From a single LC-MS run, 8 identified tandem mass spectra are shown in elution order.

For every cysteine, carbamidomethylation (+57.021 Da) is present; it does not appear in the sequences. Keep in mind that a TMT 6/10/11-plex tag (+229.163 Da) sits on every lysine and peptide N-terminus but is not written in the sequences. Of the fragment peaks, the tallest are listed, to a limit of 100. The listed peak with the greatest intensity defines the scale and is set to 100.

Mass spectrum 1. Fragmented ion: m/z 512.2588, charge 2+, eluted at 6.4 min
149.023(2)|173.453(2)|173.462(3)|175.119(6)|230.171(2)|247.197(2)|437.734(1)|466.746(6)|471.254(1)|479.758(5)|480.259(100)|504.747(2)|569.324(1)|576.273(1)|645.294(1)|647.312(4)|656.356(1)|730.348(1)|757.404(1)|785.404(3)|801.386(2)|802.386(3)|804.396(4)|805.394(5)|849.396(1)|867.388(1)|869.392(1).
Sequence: M[+15.9949]AGQSER
Confidence: strong
Runners-up: M[+15.9949]ATGQDR, very weak
Another sequence also explains some of the peaks.
Backbone bonds with an ion: 3 of 6
Marked peaks, assuming the first: y1 at 175.119, y5 at 576.273, y6 at 647.312, b6 at 849.396, b4-CH4SO at 569.324, b5-CH4SO at 656.356, b6-CH4SO at 785.404, prec-CH4SO^2+ at 480.259, intact tag at 230.171

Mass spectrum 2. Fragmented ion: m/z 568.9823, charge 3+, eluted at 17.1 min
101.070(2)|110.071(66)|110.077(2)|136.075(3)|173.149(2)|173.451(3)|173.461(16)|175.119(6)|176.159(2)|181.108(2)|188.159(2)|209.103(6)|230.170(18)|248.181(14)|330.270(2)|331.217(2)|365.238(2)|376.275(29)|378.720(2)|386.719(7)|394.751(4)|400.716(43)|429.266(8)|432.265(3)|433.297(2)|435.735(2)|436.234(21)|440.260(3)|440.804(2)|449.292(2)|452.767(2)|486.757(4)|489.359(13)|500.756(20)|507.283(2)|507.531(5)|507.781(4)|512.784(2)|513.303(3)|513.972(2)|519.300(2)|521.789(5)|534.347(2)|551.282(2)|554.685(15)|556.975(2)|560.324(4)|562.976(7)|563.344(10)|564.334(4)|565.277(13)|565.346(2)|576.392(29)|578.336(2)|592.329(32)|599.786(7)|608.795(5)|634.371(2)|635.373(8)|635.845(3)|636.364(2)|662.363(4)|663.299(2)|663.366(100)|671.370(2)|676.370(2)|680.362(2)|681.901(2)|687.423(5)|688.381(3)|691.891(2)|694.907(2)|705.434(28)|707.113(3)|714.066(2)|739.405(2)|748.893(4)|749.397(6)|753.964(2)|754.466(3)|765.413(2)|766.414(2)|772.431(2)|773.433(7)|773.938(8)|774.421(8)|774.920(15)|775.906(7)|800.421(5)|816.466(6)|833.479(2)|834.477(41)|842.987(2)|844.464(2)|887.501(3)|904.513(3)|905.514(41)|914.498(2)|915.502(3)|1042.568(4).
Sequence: GAAYAHAEESIK
Confidence: very strong
Backbone bonds with an ion: 9 of 11
Marked peaks: y1 at 376.275, y2 at 489.359, y3 at 576.392, y4 at 705.434, y5 at 834.477, y6 at 905.514, y7 at 1042.568, y7^2+ at 521.789, b3 at 429.266, b4 at 592.329, b5 at 663.366, b6 at 800.421, b6^2+ at 400.716, b7^2+ at 436.234, b8^2+ at 500.756, b9^2+ at 565.277, b10^2+ at 608.795, y4-H2O at 687.423, y5-H2O at 816.466, y6-H2O at 887.501, y7-H2O^2+ at 512.784, b10-H2O^2+ at 599.786, a4 at 564.334, a5 at 635.373, a6 at 772.431, prec-H2O^3+ at 562.976, int(AH-CO) at 181.108, int(AH) at 209.103, imm(H) at 110.071, imm(Y) at 136.075, intact tag at 230.170

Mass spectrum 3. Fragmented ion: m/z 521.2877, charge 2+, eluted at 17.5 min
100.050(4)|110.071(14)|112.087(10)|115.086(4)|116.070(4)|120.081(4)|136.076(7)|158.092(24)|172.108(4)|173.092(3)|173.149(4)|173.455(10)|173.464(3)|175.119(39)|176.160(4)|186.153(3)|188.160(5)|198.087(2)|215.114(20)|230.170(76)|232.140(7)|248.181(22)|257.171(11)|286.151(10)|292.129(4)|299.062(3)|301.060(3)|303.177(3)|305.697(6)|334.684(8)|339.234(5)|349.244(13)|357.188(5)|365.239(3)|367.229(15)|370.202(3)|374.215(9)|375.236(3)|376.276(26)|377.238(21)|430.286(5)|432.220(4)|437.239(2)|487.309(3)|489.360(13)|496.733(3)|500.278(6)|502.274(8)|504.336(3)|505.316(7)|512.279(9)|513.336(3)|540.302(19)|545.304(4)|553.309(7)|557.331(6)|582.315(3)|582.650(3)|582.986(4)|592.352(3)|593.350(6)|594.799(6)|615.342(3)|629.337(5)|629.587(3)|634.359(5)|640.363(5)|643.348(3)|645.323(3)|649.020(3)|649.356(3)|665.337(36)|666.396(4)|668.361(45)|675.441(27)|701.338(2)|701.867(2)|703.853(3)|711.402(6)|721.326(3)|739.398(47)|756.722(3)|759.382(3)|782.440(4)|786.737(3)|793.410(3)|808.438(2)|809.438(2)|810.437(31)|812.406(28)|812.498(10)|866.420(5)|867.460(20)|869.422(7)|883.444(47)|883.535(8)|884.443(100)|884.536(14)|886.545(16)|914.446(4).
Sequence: FYQAAGR
Confidence: very strong
Backbone bonds with an ion: 6 of 6
Marked peaks: y1 at 175.119, y2 at 232.140, y3 at 303.177, y4 at 374.215, y5 at 502.274, y6 at 665.337, b1 at 377.238, b2 at 540.302, b3 at 668.361, b4 at 739.398, b5 at 810.437, b6 at 867.460, y1-NH3 at 158.092, y2-NH3 at 215.114, y3-NH3 at 286.151, y4-NH3 at 357.188, b5-NH3 at 793.410, a1 at 349.244, a3 at 640.363, a4 at 711.402, a5 at 782.440, prec-H2O^2+ at 512.279, imm(R-NH3) at 112.087, imm(F) at 120.081, imm(Y) at 136.076, intact tag at 230.170

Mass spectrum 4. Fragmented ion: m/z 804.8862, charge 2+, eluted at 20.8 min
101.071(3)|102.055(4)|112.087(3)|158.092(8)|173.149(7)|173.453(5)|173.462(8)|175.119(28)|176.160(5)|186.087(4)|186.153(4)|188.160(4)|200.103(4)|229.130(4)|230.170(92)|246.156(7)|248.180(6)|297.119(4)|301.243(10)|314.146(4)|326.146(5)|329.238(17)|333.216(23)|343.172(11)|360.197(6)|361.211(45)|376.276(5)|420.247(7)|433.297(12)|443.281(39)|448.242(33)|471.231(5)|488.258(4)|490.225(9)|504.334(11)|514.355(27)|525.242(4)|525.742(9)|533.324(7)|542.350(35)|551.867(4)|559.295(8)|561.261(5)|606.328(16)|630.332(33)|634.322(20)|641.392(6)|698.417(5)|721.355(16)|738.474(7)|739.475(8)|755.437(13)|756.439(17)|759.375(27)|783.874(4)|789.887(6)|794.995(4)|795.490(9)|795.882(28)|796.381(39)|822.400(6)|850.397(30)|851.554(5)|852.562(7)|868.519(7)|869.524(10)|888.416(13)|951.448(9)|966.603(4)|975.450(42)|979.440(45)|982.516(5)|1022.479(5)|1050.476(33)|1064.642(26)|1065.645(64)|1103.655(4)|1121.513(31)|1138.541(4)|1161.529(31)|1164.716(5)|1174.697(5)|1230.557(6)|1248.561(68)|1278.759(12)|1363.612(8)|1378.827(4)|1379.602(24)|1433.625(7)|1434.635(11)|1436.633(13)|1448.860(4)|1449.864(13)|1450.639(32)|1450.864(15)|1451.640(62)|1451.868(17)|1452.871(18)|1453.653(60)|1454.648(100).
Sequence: MSWSEEAAQNAR
Confidence: very strong
Backbone bonds with an ion: 11 of 11
Marked peaks: y1 at 175.119, y2 at 246.156, y3 at 360.197, y4 at 488.258, y5 at 559.295, y6 at 630.332, y7 at 759.375, y8 at 888.416, y9 at 975.450, y10 at 1161.529, y11 at 1248.561, b1 at 361.211, b2 at 448.242, b3 at 634.322, b4 at 721.355, b5 at 850.397, b6 at 979.440, b7 at 1050.476, b8 at 1121.513, b10 at 1363.612, y1-NH3 at 158.092, y2-NH3 at 229.130, y3-NH3 at 343.172, y4-NH3 at 471.231, y11-H2O at 1230.557, a1 at 333.216, a2 at 420.247, a3 at 606.328, a5 at 822.400, a6 at 951.448, a7 at 1022.479, prec-H2O^2+ at 795.882, int(NA) at 186.087, int(AQ) at 200.103, int(AQN) at 314.146, imm(Q) at 101.071, imm(E) at 102.055, imm(R-NH3) at 112.087, intact tag at 230.170, prec-H2O^2+ 13C at 796.381
Likely interfering peptide: VNVPVIGGHAGK, 2+, precursor 803.50. Ions: y1 at 376.276, y2 at 433.297, b2 at 443.281, y3 at 504.334, b3 at 542.350, y4 at 641.392, y5 at 698.417, b5 at 738.474, y6 at 755.437, b6 at 851.554, y7 at 868.519, y9 at 1064.642

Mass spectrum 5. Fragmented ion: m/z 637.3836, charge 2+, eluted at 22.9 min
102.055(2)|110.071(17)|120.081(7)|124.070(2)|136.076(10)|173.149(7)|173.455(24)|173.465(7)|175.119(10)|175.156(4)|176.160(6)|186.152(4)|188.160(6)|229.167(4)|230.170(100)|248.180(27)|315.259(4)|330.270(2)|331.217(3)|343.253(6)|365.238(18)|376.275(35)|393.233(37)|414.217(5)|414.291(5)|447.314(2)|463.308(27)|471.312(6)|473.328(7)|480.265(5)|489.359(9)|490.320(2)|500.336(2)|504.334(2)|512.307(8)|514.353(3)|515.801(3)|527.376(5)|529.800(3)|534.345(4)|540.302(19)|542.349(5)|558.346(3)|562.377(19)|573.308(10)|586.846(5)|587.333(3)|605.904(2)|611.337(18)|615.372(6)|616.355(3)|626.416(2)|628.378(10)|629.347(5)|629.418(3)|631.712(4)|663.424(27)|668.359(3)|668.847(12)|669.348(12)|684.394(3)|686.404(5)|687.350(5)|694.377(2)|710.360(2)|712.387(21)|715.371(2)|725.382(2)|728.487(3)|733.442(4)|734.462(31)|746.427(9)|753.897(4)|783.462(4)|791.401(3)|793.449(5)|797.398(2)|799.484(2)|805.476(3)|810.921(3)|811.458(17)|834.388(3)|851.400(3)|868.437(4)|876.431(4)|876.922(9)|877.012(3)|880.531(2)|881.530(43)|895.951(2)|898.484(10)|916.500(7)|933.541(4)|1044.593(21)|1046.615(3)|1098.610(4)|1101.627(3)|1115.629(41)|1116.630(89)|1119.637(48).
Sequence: YFATVSK
Confidence: very strong
Backbone bonds with an ion: 6 of 6
Marked peaks: y1 at 376.275, y2 at 463.308, y3 at 562.377, y4 at 663.424, y5 at 734.462, y6 at 881.530, b1 at 393.233, b2 at 540.302, b3 at 611.337, b4 at 712.387, b5 at 811.458, b6 at 898.484, b4-H2O at 694.377, b5-H2O at 793.449, a1 at 365.238, a2 at 512.307, a4 at 684.394, a5 at 783.462, prec-H2O^2+ at 628.378, imm(F) at 120.081, imm(Y) at 136.076, intact tag at 230.170

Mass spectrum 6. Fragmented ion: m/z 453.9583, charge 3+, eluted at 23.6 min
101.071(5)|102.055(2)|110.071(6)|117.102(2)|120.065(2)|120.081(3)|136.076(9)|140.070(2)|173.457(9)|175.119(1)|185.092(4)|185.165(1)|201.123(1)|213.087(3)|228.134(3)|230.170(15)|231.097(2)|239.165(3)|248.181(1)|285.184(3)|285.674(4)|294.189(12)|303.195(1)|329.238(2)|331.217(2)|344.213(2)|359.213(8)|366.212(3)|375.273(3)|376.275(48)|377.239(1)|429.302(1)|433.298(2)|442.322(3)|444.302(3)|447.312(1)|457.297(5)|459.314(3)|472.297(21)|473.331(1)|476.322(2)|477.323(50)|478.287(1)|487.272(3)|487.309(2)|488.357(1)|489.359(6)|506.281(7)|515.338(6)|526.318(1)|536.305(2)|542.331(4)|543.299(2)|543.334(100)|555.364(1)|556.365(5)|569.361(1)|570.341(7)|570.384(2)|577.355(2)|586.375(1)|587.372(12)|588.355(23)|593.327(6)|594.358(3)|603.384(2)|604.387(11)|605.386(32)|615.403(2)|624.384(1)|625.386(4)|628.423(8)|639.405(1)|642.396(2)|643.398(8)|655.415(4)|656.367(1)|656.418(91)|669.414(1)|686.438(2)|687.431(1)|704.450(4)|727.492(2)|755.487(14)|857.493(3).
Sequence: ELALVQTK
Confidence: very strong
Backbone bonds with an ion: 7 of 7
Marked peaks: y1 at 376.275, y2 at 477.323, y2^2+ at 239.165, y3 at 605.386, y3^2+ at 303.195, y4 at 704.450, b1 at 359.213, b2 at 472.297, b3 at 543.334, b4 at 656.418, b5 at 755.487, y2-H2O at 459.314, y3-H2O at 587.372, y3-NH3 at 588.355, y3-H2O^2+ at 294.189, y4-H2O at 686.438, y4-NH3^2+ at 344.213, a1 at 331.217, a2 at 444.302, a3 at 515.338, a4 at 628.423, a5 at 727.492, int(VQ) at 228.134, imm(Q) at 101.071, imm(E) at 102.055, intact tag at 230.170

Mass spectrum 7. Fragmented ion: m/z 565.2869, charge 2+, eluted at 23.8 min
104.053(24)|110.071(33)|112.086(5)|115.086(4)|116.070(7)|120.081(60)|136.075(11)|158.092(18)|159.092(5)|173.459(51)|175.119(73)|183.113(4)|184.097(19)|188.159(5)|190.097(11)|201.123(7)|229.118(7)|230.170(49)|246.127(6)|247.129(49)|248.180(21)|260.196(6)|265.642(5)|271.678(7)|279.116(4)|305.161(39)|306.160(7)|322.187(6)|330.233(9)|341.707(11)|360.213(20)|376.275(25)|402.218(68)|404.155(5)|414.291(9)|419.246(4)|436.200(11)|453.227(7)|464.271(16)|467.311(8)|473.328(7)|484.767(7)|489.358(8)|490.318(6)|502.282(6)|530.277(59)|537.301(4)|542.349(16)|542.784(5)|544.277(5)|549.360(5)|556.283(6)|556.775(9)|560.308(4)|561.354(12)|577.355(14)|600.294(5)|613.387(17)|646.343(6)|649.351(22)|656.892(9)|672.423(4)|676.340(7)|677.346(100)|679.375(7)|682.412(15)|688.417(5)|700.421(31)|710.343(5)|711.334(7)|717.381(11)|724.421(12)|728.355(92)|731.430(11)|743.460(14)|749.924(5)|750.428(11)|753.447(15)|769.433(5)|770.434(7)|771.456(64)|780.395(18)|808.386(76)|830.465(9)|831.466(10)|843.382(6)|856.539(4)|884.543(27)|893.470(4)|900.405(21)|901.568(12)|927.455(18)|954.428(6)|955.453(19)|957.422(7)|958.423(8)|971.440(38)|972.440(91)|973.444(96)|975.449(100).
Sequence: GDQFMFR
Confidence: very strong
Backbone bonds with an ion: 6 of 6
Marked peaks: y1 at 175.119, y2 at 322.187, y3 at 453.227, y4 at 600.294, y5 at 728.355, y6 at 843.382, b2 at 402.218, b3 at 530.277, b4 at 677.346, b5 at 808.386, b6 at 955.453, y1-NH3 at 158.092, y2-NH3 at 305.161, y3-NH3 at 436.200, y5-NH3 at 711.334, a3 at 502.282, a4 at 649.351, a5 at 780.395, a6 at 927.455, prec-H2O^2+ at 556.283, prec-NH3^2+ at 556.775, imm(M) at 104.053, imm(R-NH3) at 112.086, imm(F) at 120.081, intact tag at 230.170

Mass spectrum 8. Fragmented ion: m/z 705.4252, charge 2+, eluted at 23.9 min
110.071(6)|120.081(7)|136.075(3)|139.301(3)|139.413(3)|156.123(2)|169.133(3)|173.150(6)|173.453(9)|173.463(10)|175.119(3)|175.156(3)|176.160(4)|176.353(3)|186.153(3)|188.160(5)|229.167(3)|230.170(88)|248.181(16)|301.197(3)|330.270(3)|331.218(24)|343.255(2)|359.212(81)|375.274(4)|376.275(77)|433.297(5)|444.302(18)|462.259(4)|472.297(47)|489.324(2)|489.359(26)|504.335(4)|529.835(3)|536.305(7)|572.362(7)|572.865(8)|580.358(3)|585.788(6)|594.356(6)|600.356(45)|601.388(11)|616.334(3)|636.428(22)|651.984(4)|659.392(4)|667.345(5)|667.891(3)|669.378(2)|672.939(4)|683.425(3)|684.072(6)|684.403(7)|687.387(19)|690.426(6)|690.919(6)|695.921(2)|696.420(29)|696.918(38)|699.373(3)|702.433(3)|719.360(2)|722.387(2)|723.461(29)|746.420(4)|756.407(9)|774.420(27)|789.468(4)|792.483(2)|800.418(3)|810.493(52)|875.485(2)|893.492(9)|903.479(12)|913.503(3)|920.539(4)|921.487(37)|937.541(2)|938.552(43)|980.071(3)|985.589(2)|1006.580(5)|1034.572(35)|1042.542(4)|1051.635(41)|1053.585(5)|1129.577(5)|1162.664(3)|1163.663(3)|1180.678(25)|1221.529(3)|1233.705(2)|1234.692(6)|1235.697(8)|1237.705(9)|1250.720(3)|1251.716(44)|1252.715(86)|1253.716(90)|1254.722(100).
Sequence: EIQSSFIK
Confidence: very strong
Backbone bonds with an ion: 7 of 7
Marked peaks: y1 at 376.275, y2 at 489.359, y3 at 636.428, y4 at 723.461, y5 at 810.493, y6 at 938.552, y7 at 1051.635, b1 at 359.212, b2 at 472.297, b3 at 600.356, b4 at 687.387, b5 at 774.420, b6 at 921.487, b7 at 1034.572, y5-H2O at 792.483, y6-H2O at 920.539, b4-H2O at 669.378, b5-H2O at 756.407, b6-H2O at 903.479, a1 at 331.218, a2 at 444.302, a3 at 572.362, a4 at 659.392, a5 at 746.420, a6 at 893.492, a7 at 1006.580, prec-H2O^2+ at 696.420, imm(F) at 120.081, intact tag at 230.170, prec-H2O^2+ 13C at 696.918

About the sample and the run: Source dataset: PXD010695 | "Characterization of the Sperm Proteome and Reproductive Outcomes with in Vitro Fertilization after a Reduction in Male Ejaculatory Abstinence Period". Organism of origin: Homo sapiens. Conditions of this sample: material: sperm from semen; clinical group: normal. Protein digestion was performed with trypsin. Mass spectrometer: Orbitrap Fusion. Fragmentation method: HCD.